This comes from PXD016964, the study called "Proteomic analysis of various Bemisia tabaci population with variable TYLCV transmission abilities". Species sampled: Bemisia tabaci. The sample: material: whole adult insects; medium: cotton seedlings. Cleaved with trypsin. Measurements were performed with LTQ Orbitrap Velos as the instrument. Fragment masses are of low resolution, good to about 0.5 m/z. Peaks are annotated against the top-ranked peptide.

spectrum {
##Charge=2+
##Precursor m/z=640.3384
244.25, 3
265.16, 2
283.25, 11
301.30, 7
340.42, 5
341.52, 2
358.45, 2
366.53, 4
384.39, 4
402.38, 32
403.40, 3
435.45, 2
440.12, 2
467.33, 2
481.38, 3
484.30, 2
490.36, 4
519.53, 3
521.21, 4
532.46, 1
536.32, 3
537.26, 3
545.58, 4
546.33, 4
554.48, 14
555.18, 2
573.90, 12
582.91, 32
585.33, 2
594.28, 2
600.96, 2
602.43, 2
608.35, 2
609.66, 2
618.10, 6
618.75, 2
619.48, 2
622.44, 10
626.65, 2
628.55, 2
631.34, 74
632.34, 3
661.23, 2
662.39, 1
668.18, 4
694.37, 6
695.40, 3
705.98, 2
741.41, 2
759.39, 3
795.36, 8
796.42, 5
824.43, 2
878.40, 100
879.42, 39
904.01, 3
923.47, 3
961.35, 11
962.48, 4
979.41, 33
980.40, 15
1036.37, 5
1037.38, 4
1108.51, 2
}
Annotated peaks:
- y(2), 244.25
- y(4), 521.21
- y(5), 668.18
- y(7), 878.40
- y(8), 979.41
- y(8)²⁺, 490.36
- y(9)²⁺, 554.48
- y(10)²⁺, 582.91
- b(4), 402.38
- b(7), 759.39
- b(9), 1036.37
- y(8)-H2O, 961.35
- y(10)-H2O²⁺, 573.90
- b(3)-H2O, 283.25
- b(6)-H2O, 594.28
- p-H2O²⁺, 631.34
- b(4) iso1, 403.40
- y(7) iso1, 879.42
- y(8) iso1, 980.40
- b(9) iso1, 1037.38
Assignment: DGKTPLFYNPK [0.99]
Calculated mass: 1278.6608 Da | Error: +1.1 ppm | Bond coverage: 7 of 10 | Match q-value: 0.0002 | Species: Bemisia tabaci | Observed mass: 1278.662 Da | Order taken from the database: P5-L6, Y8-N9, P10-K11